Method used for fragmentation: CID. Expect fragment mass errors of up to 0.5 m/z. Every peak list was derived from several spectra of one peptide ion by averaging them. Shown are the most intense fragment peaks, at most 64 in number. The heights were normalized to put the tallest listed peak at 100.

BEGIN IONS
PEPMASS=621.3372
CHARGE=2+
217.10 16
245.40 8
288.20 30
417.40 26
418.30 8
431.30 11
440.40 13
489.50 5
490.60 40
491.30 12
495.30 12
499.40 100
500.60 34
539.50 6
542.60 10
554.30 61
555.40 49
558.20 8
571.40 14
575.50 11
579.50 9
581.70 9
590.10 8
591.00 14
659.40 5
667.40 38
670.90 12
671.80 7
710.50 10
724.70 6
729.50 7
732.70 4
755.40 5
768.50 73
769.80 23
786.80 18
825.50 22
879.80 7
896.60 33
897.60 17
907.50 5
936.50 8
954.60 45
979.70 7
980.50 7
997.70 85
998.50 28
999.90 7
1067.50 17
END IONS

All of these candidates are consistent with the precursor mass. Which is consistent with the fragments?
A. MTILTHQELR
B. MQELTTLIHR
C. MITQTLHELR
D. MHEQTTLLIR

C
Count the b and y ions that match: 7 for A, 3 for B, 14 for C and 4 for D.

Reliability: 99%
Peak labels: 499.40 [y8++] | 997.70 [y8+] | 768.50 [y6+] | 554.30 [y4+] | 954.60 [b8+] | 667.40 [y5+] | 896.60 [y7+] | 288.20 [y2+] | 417.40 [y3+] | 825.50 [b7+] | 897.60 [y7+ isotope] | 1067.50 [b9+] | 217.10 [a2+] | 575.50 [b5+] | 936.50 [b8-H2O+] | 558.20 [b5-NH3+] | 418.30 [y3+ isotope] | 245.40 [b2+] | 980.50 [y8-NH3+] | 979.70 [y8-H2O+]